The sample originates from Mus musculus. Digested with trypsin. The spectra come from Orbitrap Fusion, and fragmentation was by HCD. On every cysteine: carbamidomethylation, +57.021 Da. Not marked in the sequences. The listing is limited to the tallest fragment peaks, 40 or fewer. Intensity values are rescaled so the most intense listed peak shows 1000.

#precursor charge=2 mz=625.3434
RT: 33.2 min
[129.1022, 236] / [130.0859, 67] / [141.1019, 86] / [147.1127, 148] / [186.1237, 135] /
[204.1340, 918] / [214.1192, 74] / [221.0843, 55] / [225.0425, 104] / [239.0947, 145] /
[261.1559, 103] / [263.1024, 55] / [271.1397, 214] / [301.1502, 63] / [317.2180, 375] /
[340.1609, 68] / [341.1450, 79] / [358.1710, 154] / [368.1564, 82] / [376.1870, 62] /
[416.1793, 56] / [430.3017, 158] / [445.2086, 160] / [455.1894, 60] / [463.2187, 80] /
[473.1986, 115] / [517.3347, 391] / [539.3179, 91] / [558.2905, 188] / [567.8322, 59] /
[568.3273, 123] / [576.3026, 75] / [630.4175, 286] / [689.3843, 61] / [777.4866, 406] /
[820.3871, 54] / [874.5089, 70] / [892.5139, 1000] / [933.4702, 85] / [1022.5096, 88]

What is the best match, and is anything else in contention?
1. DK[GG]DFLSLIGK (near certain, 99%)

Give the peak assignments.
y1-H2O (129.1022); y1-NH3 (130.0859); y1 (147.1127); y2-H2O (186.1237); y2 (204.1340); internal-DF (263.1024); y3 (317.2180); b2-H2O (340.1609); b2-NH3 (341.1450); b2 (358.1710); internal-DFL (376.1870); y4 (430.3017); a3 (445.2086); b3-H2O (455.1894); internal-DFLS (463.2187); b3 (473.1986); y5 (517.3347); y9 2+ (567.8322); y6 (630.4175); y7 (777.4866); b6 (820.3871); y8-H2O (874.5089); y8 (892.5139); b7 (933.4702)

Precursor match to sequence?
A theoretical m/z of 625.3430 puts the error at +0.7 ppm.

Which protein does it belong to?
Cytochrome P450 2C40 (Cyp2c40, P56657), residues 191 to 200 (other genes whose proteins hold it: 3).

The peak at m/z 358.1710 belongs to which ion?
You are looking at b2 at m/z 358.1710, which corresponds to the first 2 residues (DK), charge 1+.